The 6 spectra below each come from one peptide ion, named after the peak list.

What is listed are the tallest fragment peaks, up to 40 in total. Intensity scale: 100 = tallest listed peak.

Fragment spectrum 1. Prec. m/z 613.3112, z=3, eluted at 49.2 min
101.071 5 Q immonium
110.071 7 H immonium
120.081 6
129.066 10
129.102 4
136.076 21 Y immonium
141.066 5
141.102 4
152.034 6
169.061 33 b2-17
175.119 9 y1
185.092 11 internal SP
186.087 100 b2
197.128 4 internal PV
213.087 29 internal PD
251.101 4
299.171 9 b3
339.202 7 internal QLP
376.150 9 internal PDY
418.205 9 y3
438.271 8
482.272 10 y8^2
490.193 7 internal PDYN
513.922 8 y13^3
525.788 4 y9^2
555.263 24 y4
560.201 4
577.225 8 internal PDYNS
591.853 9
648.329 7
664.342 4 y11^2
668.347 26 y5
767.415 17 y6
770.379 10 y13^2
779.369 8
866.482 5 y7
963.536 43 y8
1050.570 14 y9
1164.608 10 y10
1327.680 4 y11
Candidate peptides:
* GQLPDYNSPVVLHNER 99%
Theoretical neutral mass: 1836.9119 Da
Bond coverage: 12 of 15
From protein: Guanylate binding protein 128up (128up, P32234)
Protein's organism: Drosophila melanogaster
Measured neutral mass: 1836.912 Da
Order not shown by the fragments: G1-Q2, P4-D5, N14-E15

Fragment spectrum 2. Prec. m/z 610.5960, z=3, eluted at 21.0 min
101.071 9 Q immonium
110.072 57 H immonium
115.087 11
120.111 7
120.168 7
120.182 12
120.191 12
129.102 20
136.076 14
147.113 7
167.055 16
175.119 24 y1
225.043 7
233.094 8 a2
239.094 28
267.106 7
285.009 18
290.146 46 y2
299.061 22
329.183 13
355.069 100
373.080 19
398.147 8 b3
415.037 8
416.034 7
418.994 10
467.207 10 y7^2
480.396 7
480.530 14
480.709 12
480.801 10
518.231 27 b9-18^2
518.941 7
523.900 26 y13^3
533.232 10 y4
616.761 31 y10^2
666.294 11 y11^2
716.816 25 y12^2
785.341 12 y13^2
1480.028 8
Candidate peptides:
* MEHTVPSDREDQDDR 99%
Theoretical neutral mass: 1828.7646 Da
Bond coverage: 8 of 14
From protein: LD21269p (Dmel\CG7182, Q9VSI1)
Protein's organism: Drosophila melanogaster
Measured neutral mass: 1828.766 Da
Order not shown by the fragments: M1-E2, P6-D8, R9-D11, Q12-D13

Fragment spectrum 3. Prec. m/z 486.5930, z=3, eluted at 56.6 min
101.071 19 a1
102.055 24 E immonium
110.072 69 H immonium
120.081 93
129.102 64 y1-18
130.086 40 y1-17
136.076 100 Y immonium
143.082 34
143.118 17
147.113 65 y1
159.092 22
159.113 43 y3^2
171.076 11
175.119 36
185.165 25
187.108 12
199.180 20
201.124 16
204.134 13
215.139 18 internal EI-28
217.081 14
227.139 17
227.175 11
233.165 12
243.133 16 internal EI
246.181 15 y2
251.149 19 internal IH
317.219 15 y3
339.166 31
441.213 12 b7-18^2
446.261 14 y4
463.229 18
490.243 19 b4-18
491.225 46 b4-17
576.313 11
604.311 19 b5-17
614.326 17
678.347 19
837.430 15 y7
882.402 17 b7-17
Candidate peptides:
* QEIHIYDLEAVK 90%
Theoretical neutral mass: 1456.7562 Da
Bond coverage: 5 of 11
Measured neutral mass: 1456.757 Da
Order not shown by the fragments: Q1-I5, Y6-L8

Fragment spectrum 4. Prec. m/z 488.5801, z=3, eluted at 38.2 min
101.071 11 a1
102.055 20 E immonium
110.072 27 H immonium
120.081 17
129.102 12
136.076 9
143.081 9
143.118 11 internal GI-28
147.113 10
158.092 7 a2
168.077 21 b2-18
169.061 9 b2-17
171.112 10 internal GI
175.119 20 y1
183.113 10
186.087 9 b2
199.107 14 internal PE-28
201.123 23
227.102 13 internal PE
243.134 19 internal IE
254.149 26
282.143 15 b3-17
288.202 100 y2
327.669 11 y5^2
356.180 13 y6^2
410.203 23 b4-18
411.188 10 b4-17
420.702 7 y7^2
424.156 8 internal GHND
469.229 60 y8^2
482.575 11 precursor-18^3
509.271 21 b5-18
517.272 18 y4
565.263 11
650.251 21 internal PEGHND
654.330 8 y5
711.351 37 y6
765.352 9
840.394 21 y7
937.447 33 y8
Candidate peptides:
* QGIEVPEGHNDLR 99%
Theoretical neutral mass: 1462.7165 Da
Bond coverage: 8 of 12
Measured neutral mass: 1462.718 Da
Order not shown by the fragments: Q1-G2, I3-V5, N10-D11

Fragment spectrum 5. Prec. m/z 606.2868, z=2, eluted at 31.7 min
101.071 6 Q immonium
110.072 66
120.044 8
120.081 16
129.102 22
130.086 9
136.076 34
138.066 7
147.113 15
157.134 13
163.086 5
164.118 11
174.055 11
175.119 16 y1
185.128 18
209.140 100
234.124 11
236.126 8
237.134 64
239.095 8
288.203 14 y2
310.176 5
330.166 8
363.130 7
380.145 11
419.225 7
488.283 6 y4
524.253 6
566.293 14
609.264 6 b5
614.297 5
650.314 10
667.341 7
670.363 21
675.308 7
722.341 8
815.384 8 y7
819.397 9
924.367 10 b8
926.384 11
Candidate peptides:
* [-17.0265]-QERPDDAEIR 90%
Theoretical neutral mass: 1210.5578 Da
Bond coverage: 5 of 9
Measured neutral mass: 1210.559 Da
Order not shown by the fragments: Q1-R3, P4-D5, A7-E8

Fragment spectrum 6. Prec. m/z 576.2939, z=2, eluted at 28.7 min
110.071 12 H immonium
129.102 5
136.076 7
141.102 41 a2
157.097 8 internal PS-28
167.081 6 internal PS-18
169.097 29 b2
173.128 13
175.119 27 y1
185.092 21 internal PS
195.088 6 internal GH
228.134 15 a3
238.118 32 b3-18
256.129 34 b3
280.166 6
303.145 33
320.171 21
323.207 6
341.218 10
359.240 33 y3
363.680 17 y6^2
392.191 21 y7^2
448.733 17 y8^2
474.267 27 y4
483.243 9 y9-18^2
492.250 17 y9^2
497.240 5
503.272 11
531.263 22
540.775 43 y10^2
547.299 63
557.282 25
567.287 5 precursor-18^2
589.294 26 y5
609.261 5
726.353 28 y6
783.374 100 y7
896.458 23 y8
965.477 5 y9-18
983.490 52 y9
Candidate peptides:
* APSIGHDDALR 99%
Theoretical neutral mass: 1150.5731 Da
Bond coverage: 9 of 10
From protein: FACT complex subunit spt16 (dre4, Q8IRG6)
Protein's organism: Drosophila melanogaster
Measured neutral mass: 1150.573 Da
Order not shown by the fragments: A9-L10

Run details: The analysed material came from Drosophila melanogaster. Enzyme used for proteolysis: trypsin. Mass spectrometer: Q Exactive. Fragmentation method: HCD.